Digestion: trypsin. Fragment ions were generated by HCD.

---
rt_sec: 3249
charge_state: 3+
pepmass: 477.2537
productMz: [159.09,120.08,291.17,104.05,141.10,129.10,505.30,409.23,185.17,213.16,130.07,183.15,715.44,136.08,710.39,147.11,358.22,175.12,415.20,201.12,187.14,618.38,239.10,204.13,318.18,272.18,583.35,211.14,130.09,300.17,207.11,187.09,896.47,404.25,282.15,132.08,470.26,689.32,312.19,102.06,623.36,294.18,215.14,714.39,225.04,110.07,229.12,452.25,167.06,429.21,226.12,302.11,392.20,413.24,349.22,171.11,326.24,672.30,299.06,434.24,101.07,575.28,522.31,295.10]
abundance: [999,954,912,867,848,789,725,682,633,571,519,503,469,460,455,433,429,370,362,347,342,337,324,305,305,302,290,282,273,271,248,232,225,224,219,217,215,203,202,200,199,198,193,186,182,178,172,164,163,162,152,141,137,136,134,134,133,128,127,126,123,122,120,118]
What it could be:
  LWAYWSTLPHR (confident)
Mods: none | Theoretical neutral mass: 1428.7303 Da | Mass error: +6.3 ppm | Share of listed intensity explained: 21% | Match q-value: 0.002 | Residues the ladder does not order: L1-W2, A3-Y4, P9-H10
Assigned peaks: 110.07 is immonium H | 136.08 is immonium Y | 159.09 is immonium W | 175.12 is y1 | 272.18 is a2 | 300.17 is b2 | 392.20 is y3-NH3 | 409.23 is y3 | 522.31 is y4 | 623.36 is y5 | 710.39 is y6 | 896.47 is y7
Looks chimeric with: IPTTIGMPLTISGK (3+), giving 147.11 is y1 | 204.13 is y2 | 211.14 is b2 | 291.17 is y3 | 312.19 is b3 | 404.25 is y4 | 413.24 is b4 | 505.30 is y5 | 618.38 is y6 | 714.39 is b7 | 715.44 is y7